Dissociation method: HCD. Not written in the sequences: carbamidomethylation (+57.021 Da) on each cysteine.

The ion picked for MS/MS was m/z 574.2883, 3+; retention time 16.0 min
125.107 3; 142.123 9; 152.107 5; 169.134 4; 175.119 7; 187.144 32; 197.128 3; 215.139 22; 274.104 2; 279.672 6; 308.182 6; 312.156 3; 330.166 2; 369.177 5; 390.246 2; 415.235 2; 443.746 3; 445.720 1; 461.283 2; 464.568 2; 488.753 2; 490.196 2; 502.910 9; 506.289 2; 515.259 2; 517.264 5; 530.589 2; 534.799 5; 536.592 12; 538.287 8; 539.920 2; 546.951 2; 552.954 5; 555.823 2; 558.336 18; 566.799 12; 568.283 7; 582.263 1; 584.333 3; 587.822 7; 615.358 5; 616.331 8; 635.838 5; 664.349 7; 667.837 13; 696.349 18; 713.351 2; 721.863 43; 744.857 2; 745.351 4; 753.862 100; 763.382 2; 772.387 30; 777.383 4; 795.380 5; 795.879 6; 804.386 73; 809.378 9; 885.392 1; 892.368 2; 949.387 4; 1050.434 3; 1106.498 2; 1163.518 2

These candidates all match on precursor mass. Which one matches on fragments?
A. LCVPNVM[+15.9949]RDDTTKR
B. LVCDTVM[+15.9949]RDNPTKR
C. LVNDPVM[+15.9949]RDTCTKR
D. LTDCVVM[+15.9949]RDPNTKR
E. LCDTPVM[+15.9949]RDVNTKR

It's D: LTDCVVM[+15.9949]RDPNTKR.

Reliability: almost certain, 99%
Labelled peaks:
| m/z | ion |
|---|---|
| 175.119 | y1+ |
| 187.144 | a2+ |
| 197.128 | b2-H2O+ |
| 215.139 | b2+ |
| 308.182 | y5++ |
| 312.156 | b3-H2O+ |
| 330.166 | b3+ |
| 443.746 | y7++ |
| 464.568 | y11+++ |
| 490.196 | b4+ |
| 502.910 | y12+++ |
| 517.264 | y8++ |
| 534.799 | y9-CH4SO++ |
| 536.592 | y13+++ |
| 552.954 | precursor-CH4SO+++ |
| 566.799 | y9++ |
| 568.283 | precursor-H2O+++ |
| 584.333 | y10-CH4SO++ |
| 615.358 | y5+ |
| 616.331 | y10++ |
| 664.349 | y11-CH4SO++ |
| 696.349 | y11++ |
| 721.863 | y12-CH4SO++ |
| 744.857 | y12-H2O++ |
| 745.351 | y12-NH3++ |
| 753.862 | y12++ |
| 772.387 | y13-CH4SO++ |
| 795.380 | y13-H2O++ |
| 795.879 | y13-NH3++ |
| 804.386 | y13++ |
| 1106.498 | b9+ |